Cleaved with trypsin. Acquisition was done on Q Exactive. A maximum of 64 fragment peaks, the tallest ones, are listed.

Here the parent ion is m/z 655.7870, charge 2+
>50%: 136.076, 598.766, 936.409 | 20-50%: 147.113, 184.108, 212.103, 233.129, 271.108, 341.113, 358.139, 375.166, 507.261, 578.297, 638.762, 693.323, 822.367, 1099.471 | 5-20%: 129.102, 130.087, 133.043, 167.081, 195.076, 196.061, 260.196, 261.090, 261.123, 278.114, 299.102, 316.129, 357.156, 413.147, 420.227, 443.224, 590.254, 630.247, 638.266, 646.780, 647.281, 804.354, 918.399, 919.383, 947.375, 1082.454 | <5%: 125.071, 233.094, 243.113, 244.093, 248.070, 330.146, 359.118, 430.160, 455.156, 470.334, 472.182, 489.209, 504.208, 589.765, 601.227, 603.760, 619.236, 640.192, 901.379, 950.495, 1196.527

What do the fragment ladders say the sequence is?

Neutral precursor mass: 1309.559 Da, from m/z 655.7870 at charge 2+.

Series: y; read from: C-terminus; start: water plus a proton (19.018):
y1 147.113: +128.095 = K
y2 260.196: +113.083 = L/I
y3 420.227: +160.031 = C(+57.02)
y4 507.261: +87.034 = S
y5 578.297: +71.036 = A
y6 693.323: +115.026 = D
y7 822.367: +129.044 = E
y8 936.409: +114.042 = N
y9 1099.471: +163.062 = Y
y10 1196.527: +97.056 = P
Last y ion to MH+: 114.04 = N

b series (read from the N-terminus; start 1.007, a proton):
b2 212.103: +211.096 = tentatively N + P, order unknown
b3 375.166: +163.063 = Y
b4 489.209: +114.043 = N

This spectrum was matched to NPYNEDASC[Carbamidomethyl]LK, which has a computed mass of 1309.561 Da. The ladders do not distinguish L from I.

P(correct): 99%
Fragment ions:
* 936.41 = y8
* 136.08 = imm(Y)
* 598.77 = y10++
* 822.37 = y7
* 693.32 = y6
* 1099.47 = y9
* 578.30 = y5
* 375.17 = b3
* 358.14 = b3-NH3
* 507.26 = y4
* 233.13 = internal PY-CO
* 147.11 = y1
* 184.11 = a2
* 212.10 = b2
* 420.23 = y3
* 357.16 = b3-H2O
* 195.08 = b2-NH3
* 647.28 = p-NH3++
* 129.10 = y1-H2O
* 260.20 = y2
* 919.38 = y8-NH3
* 261.12 = internal PY
* 804.35 = y7-H2O
* 130.09 = y1-NH3
* 590.25 = y10-NH3++
* 646.78 = p-H2O++
* 278.11 = internal YN
* 133.04 = imm(C(cam))
* 918.40 = y8-H2O
* 1082.45 = y9-NH3
* 619.24 = internal PYNED
* 489.21 = b4
* 504.21 = internal PYNE
* 1196.53 = y10
* 472.18 = b4-NH3
* 601.23 = b5-NH3
* 589.77 = y10-H2O++
* 244.09 = internal NE
* 248.07 = internal SC[Carbamidomethyl]
* 430.16 = internal NEDA
* 359.12 = internal NED